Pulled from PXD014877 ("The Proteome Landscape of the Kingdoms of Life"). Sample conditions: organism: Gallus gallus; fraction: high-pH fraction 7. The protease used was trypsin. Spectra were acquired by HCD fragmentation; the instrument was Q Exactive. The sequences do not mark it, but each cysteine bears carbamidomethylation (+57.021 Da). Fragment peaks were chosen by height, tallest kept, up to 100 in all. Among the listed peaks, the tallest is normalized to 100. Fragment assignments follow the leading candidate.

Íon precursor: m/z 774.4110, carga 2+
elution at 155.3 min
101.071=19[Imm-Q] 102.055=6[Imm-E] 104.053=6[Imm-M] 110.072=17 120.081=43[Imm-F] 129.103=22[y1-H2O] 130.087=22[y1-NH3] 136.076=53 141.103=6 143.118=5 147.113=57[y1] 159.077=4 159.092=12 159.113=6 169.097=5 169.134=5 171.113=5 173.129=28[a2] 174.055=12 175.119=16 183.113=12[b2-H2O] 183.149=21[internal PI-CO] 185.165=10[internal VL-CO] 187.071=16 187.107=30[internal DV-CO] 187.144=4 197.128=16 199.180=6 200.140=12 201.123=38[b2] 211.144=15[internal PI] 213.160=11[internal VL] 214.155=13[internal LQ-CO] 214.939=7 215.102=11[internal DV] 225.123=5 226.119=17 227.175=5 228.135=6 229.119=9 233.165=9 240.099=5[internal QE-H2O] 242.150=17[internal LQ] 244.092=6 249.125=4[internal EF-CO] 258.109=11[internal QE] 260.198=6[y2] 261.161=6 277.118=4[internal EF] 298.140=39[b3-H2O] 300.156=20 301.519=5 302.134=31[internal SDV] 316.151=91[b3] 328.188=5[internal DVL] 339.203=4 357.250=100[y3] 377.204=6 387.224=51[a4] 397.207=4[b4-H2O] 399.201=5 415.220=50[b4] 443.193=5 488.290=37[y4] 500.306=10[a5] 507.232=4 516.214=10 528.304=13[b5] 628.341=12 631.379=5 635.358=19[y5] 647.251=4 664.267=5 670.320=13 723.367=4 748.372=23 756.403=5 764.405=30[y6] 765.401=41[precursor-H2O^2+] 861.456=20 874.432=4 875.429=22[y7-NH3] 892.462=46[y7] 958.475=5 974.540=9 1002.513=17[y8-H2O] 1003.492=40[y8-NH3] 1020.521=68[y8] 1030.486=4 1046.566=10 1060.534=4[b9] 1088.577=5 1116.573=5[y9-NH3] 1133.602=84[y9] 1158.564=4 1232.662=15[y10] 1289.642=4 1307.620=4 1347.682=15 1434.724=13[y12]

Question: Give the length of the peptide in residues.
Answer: It has 13 residues.

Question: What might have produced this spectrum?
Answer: LSDVLQQEFMPIK, 99%